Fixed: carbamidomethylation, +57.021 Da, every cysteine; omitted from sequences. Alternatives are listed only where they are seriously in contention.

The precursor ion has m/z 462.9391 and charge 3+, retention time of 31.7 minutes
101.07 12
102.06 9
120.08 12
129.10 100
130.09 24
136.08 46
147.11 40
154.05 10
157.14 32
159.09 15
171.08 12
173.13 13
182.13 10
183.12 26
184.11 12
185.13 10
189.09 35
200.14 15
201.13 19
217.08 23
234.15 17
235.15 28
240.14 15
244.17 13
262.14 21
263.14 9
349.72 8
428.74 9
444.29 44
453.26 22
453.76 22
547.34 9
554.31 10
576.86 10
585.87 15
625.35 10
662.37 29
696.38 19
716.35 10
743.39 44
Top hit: SEEKLEVKPLSK
Match confidence: 90%
Other possibilities: none found
Modifications: none
Chemical formula: C61H107N15O21
Calculated monoisotopic mass: 1385.7766 Da
Explained intensity: 39%
Protein's organism: Carnobacterium divergens
Neutral mass: 1385.795 Da
Residues whose order the peaks leave open: S1-E2, E3-E6, V7-K8, P9-L10
Fragment matches:
102.06 → E immonium
129.10 → y1-18
130.09 → y1-17
147.11 → y1
189.09 → a2
217.08 → b2
234.15 → y2
444.29 → y4
576.86 → y10-18^2
585.87 → y10^2
716.35 → b6

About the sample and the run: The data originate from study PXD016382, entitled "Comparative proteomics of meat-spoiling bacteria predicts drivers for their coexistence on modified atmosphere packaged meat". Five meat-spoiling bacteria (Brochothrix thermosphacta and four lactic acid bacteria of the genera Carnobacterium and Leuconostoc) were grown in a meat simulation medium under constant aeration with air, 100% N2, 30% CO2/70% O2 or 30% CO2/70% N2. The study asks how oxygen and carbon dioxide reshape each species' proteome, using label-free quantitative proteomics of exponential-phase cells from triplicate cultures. Recorded for this sample: material: bacterial cells; medium: meat simulation medium; time: exponential growth phase. The peptides come from proteins digested with trypsin. Fragmentation was carried out by HCD, with Q Exactive HF-X as the instrument.